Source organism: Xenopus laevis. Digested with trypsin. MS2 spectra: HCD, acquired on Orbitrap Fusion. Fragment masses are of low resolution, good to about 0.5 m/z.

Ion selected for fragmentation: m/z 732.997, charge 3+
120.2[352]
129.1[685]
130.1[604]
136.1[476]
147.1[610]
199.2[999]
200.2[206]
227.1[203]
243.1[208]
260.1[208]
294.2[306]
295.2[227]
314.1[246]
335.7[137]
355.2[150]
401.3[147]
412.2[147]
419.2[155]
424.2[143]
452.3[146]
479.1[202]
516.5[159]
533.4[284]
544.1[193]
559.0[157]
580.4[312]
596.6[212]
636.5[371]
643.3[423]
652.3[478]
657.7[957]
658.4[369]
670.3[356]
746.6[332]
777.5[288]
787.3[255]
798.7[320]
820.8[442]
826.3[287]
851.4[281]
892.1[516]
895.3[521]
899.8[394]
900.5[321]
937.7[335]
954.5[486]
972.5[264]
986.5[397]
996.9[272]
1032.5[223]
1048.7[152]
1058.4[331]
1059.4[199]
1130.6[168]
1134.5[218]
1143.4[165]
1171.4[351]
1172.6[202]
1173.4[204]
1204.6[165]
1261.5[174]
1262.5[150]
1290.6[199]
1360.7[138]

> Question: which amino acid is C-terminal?
K (lysine).

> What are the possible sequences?
IIPSFM(+15.99)CQGGDFTNHNGTGGK
Estimated confidence: 99%

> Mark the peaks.
120.2 Imm-F | 129.1 y1-H2O+ | 147.1 y1+ | 199.2 a2+ | 227.1 b2+ | 243.1 y3-H2O+ | 335.7 y7++ | 401.3 y5-H2O+ | 419.2 y5+ | 533.4 y6+ | 596.6 y17+++ | 657.7 y19+++ | 670.3 y7+ | 746.6 y15++ | 820.8 y16++ | 937.7 y18++ | 1032.5 y10+ | 1204.6 y12+ | 1261.5 y13+ | 1262.5 y13+ M+1

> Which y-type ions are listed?
y1, y5, y6, y7, y10, y12, y13, y15, y16, y17, y18 and y19.